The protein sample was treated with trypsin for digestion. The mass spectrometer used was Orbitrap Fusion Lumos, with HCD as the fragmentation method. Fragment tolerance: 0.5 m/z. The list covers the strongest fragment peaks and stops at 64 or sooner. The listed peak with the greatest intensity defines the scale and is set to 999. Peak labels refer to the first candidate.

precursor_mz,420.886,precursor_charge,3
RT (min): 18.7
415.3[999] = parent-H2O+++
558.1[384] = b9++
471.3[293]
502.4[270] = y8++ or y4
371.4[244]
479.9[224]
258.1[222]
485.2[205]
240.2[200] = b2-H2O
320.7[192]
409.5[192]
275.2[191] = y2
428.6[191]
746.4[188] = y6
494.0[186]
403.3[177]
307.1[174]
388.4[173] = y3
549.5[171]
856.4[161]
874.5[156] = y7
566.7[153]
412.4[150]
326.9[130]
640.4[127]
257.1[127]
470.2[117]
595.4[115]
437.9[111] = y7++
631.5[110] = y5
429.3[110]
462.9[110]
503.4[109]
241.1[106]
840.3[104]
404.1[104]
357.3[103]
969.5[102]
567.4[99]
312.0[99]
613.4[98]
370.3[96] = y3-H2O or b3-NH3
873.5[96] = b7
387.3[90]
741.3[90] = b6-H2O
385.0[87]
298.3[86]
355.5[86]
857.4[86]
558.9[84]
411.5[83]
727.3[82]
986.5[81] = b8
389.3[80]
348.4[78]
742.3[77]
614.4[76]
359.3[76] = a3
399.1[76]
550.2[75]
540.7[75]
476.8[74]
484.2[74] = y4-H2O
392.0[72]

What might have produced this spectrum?
* KEEKDENIQK (99%)

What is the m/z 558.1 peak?
It is b9++ at m/z 558.1: the first 9 residues (KEEKDENIQ), charge 2+.

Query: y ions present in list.
y2, y3, y5, y6 and y7.

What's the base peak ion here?
At m/z 415.3: parent-H2O+++, corresponding to the whole peptide after loss of water.